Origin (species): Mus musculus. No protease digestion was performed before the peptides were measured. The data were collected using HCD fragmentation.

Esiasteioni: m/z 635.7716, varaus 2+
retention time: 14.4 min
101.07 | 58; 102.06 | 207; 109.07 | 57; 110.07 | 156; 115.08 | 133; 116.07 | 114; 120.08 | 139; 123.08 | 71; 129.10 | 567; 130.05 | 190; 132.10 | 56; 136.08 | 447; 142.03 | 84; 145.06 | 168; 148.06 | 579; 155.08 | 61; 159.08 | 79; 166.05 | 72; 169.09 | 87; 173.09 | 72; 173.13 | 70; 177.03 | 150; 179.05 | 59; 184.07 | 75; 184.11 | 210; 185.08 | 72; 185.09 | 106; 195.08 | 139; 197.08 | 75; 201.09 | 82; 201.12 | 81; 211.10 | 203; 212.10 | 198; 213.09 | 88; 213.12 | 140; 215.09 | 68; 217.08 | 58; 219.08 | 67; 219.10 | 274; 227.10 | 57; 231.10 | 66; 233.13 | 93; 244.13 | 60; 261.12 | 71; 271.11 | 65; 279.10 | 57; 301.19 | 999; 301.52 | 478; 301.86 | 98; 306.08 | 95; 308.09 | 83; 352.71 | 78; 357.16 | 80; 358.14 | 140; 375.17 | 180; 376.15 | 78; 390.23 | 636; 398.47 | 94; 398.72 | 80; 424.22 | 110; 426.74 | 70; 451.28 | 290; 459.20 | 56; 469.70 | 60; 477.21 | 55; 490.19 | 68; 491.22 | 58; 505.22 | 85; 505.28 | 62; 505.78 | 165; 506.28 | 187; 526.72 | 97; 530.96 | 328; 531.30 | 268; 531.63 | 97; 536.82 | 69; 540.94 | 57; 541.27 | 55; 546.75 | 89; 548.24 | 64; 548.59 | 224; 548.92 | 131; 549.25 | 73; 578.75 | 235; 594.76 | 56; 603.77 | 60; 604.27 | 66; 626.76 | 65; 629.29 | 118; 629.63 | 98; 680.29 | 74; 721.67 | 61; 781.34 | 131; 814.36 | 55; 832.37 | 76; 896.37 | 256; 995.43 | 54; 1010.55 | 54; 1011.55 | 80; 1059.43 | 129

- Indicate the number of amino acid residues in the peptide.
  Length: 11 residues.

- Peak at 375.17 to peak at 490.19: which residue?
  Gap 115.02: aspartate (D), residue mass 115.03.

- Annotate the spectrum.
  148.06 -> y1+, 219.10 -> y2+, 680.29 -> y6+, 781.34 -> y7+, 896.37 -> y8+, 1059.43 -> y9+, 578.75 -> y10++, 212.10 -> b2+, 375.17 -> b3+, 490.19 -> b4+, 526.72 -> b9++, 130.05 -> y1-H2O+, 201.09 -> y2-H2O+, 548.24 -> y5-NH3+, 832.37 -> y8-CH4SO+, 995.43 -> y9-CH4SO+, 546.75 -> y10-CH4SO++, 195.08 -> b2-NH3+, 357.16 -> b3-H2O+, 358.14 -> b3-NH3+, 184.11 -> a2+, 603.77 -> precursor-CH4SO++, 626.76 -> precursor-H2O++, 376.15 -> internal PYD, 102.06 -> immonium E, 136.08 -> immonium Y, 604.27 -> precursor-CH4SO++ isotope

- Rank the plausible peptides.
  NPYDTDKM[+15.9949]AAE - 99%

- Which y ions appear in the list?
  y1, y2, y6, y7, y8, y9 and y10.

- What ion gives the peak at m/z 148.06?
  m/z 148.06 corresponds to y1+, i.e. the last residue (E), charge 1+.

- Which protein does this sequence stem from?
  Vesicle-fusing ATPase (Nsf, P46460), residues 110 to 120.

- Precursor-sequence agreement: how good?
  That is an error of +8.1 ppm, since the calculated m/z is 635.7664.